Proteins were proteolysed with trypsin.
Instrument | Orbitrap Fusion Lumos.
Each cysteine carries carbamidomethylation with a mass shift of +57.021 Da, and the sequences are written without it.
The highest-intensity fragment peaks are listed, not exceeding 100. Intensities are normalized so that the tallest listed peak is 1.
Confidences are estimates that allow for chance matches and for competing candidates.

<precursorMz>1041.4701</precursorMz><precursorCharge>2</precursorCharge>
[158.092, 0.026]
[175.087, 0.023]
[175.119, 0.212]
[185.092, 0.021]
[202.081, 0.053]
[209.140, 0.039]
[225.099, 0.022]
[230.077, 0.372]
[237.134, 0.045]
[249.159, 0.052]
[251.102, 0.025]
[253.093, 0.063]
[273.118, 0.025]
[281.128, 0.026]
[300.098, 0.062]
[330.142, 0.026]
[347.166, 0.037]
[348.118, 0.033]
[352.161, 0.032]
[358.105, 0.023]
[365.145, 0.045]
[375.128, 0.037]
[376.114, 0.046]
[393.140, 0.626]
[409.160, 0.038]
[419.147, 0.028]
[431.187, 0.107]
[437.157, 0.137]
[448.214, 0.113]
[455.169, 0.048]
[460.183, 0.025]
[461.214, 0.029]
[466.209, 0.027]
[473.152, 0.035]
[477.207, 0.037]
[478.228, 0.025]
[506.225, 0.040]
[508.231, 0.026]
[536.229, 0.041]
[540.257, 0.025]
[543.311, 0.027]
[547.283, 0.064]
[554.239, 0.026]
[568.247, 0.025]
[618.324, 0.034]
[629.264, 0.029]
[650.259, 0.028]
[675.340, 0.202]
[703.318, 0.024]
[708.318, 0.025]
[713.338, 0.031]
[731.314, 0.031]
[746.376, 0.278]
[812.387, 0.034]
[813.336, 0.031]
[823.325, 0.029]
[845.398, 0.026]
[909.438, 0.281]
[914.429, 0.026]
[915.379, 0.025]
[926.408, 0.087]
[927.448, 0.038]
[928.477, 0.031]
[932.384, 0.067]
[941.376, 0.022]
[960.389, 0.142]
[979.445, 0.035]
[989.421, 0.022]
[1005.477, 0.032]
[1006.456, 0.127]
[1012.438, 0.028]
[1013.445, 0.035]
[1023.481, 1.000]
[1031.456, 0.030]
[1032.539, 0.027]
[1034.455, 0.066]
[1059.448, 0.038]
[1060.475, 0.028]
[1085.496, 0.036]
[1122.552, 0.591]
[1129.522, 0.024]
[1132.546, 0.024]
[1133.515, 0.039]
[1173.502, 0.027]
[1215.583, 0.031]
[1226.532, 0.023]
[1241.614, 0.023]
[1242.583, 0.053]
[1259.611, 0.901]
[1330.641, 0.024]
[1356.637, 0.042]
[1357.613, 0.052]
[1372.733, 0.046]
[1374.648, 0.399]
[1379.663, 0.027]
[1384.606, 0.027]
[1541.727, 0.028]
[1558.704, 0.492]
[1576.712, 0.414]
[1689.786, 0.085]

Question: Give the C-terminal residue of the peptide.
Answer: Arginine, i.e. R.

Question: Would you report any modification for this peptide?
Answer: Yes - oxidation on W5.

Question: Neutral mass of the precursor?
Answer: Evaluating 2 × (m/z − 1.00728) gives 2080.926 Da.

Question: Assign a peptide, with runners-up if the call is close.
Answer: NDYIW[+15.9949]DHVNYAGAVTGDR
Certainty: 90%

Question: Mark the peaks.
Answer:
y1-17	158.092
y1	175.119
a2	202.081
internal HV-28	209.140
internal DH-28	225.099
b2	230.077
internal HV	237.134
internal DH	253.093
y2-17	273.118
y3-17	330.142
y3	347.166
internal DHV	352.161
a3	365.145
b3-18	375.128
b3-17	376.114
b3	393.140
y4-17	431.187
y4	448.214
internal W[+15.9949]DH	455.169
a4	478.228
b4	506.225
y5	547.283
internal IW[+15.9949]DH	568.247
y6	618.324
y7	675.340
y8	746.376
b6	823.325
y15^2	845.398
y9	909.438
a7	932.384
b7	960.389
y10-18	1005.477
y10-17	1006.456
y10	1023.481
a8	1031.456
b8	1059.448
y11	1122.552
b9	1173.502
y12-18	1241.614
y12-17	1242.583
y12	1259.611
y13-18	1356.637
y13-17	1357.613
y13	1374.648
y14-18	1558.704
y14	1576.712
y15	1689.786

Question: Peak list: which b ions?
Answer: b2, b3, b4, b6, b7, b8 and b9.

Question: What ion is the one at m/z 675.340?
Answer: You are looking at y7 at m/z 675.340, which corresponds to the last 7 residues (GAVTGDR), charge 1+.

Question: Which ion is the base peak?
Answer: The signal at m/z 1023.481 is annotated y10: the last 10 residues (NYAGAVTGDR), charge 1+.